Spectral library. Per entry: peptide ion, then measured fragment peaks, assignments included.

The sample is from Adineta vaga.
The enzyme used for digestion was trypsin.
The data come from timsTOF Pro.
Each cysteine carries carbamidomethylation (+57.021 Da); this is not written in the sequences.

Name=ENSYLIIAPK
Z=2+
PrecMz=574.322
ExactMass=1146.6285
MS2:
227.067[8] "b2-NH3"
244.089[10] "b2"
244.167[46] "y2"
285.119[8]
313.115[14] "b3-H2O"
315.205[17] "y3"
331.125[8] "b3"
340.263[10] "internal LII"
346.177[8] "internal SYL-H2O"
347.136[8]
364.187[14] "internal SYL"
396.098[8]
428.290[31] "y4"
430.173[10]
431.167[48]
432.160[8]
448.185[10]
449.171[8]
458.167[23]
465.204[8]
476.178[18] "b4-H2O"
477.272[10] "internal SYLI"
500.799[9] "y9-H2O^2+"
501.701[7]
539.285[9]
541.372[62] "y5"
589.266[13] "b5-H2O"
654.459[100] "y6"
664.339[17]
672.424[9]
702.360[11] "b6-H2O"
712.357[7]
792.397[9]
805.326[40]
807.320[15]
818.522[16]
904.552[20] "y8"
905.484[14]
906.487[17]
936.369[13]
$$$$
Chance of being right: 99%